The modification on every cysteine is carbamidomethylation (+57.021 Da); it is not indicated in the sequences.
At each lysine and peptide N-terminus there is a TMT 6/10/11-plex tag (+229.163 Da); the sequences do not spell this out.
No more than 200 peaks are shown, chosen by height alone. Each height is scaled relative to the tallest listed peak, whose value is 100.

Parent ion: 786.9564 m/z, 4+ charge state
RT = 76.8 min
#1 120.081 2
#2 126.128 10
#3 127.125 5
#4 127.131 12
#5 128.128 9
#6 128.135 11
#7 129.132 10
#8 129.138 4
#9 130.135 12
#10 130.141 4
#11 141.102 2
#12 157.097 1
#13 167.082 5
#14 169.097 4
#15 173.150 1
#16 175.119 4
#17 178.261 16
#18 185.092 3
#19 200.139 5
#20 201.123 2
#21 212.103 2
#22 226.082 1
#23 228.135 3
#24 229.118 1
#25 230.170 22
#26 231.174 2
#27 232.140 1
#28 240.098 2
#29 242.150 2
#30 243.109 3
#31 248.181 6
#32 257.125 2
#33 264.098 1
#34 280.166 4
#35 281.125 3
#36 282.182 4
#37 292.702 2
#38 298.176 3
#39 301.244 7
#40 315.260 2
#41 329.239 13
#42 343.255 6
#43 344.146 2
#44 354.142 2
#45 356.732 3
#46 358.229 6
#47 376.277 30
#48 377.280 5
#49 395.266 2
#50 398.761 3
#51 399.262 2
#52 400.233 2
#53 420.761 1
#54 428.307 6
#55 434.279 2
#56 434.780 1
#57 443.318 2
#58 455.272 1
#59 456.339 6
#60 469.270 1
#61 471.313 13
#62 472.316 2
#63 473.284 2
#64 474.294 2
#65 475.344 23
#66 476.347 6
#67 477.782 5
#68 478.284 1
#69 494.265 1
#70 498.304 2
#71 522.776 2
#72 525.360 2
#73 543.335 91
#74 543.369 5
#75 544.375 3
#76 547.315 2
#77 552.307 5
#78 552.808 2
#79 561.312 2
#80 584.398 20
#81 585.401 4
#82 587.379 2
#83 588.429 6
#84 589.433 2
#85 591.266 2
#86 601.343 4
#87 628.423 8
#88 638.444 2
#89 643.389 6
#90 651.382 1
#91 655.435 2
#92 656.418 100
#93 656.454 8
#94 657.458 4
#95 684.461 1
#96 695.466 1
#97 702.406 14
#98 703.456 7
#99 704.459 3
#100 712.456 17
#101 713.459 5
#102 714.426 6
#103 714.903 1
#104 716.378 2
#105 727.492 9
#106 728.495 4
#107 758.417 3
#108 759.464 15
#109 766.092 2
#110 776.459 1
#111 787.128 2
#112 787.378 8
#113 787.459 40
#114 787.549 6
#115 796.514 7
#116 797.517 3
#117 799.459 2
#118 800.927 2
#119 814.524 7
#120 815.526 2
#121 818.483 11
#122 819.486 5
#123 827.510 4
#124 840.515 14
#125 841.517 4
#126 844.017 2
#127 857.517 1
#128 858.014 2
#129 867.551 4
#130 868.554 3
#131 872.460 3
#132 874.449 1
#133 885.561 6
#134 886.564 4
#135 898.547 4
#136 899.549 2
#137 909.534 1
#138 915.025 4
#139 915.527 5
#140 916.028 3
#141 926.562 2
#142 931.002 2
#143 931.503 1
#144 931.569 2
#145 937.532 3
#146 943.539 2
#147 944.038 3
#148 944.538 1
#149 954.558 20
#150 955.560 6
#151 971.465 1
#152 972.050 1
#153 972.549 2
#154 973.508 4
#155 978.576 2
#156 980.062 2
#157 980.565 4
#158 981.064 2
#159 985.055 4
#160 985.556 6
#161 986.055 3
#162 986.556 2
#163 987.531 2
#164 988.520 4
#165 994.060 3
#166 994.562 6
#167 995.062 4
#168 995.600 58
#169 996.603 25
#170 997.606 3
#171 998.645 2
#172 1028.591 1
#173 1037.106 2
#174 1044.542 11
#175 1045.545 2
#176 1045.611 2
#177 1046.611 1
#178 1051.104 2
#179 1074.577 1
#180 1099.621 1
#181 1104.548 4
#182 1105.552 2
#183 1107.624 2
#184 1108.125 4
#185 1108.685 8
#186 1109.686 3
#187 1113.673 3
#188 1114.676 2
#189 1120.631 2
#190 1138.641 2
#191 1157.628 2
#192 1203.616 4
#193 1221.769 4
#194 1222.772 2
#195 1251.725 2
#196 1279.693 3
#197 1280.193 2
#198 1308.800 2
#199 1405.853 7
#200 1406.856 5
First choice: LISLASALDENKDGTINIDDLVK (confidence 99%)
Modified residues: only the fixed ones
Calculated mass: 3143.7898 Da
Mass error: +2.1 ppm
Share of listed intensity explained: 31%
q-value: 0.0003
Observed mass: 3143.796 Da
Order not fixed by the main ion series: E10-K12
Peak identities:
376.277,y1
475.344,y2
230.170,intact tag
127.131,reporter ion
130.135,reporter ion
818.483,y5
128.135,reporter ion
129.132,reporter ion
126.128,reporter ion
128.128,reporter ion
727.492,b5
656.454,b4
796.514,b6-H2O
703.456,y4
814.524,b6
588.429,y3
343.255,b1
985.556,b15-H2O++ M+1
885.561,b7
476.347,y2 M+1
994.562,b15++ M+1
456.339,b2
543.369,b3
915.527,b13++ M+1
819.486,y5 M+1
377.280,y1 M+1
127.125,reporter ion
130.141,reporter ion
915.025,b13++
867.551,b7-H2O
1108.125,b17++ M+1
129.138,reporter ion
728.495,b5 M+1
886.564,b7 M+1
995.062,b15++ M+2
985.055,b15-H2O++
657.458,b4 M+1
797.517,b6-H2O M+1
704.459,y4 M+1
944.038,b14++ M+1
868.554,b7-H2O M+1
994.060,b15++
986.055,b15-H2O++ M+2
1113.673,b9
916.028,b13++ M+2
544.375,b3 M+1
815.526,b6 M+1
1157.628,y17-NH3++
315.260,a1
1114.676,b9 M+1
1045.611,y7
986.556,b15-H2O++ M+3
231.174,intact tag M+1
344.146,internal-IDD
1107.624,b17++
998.645,b8
525.360,b3-H2O
931.569,y6
943.539,b14++
638.444,b4-H2O
716.378,internal-DENK
858.014,b12++ M+1
589.433,y3 M+1
857.517,b12++
944.538,b14++ M+2
1046.611,y7 M+1
1028.591,y7-NH3
Apparently also in the isolation window: MLLDPMGGIVMTNDGNAILR [z=3] - y1 175.119, b2 474.294, b3 587.379, y6 643.389, b4 702.406, y7 758.417, b5 799.459, y8 872.460, y9 973.508, b8 1044.542, y10 1104.548, y11 1203.616

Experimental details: The sample comes from Cricetulus griseus. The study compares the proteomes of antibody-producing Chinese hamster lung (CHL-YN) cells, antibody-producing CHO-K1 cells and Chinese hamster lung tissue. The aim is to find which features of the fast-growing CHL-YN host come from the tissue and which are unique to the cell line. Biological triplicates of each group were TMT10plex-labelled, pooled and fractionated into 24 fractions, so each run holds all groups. Sample conditions: tmt channels: CHO-K1-IgG cells, CHL-YN-IgG cells, lung tissue (triplicates); fraction: 24. The proteins had been digested by trypsin. The instrument in this experiment was Orbitrap Fusion Lumos; ions were fragmented by HCD.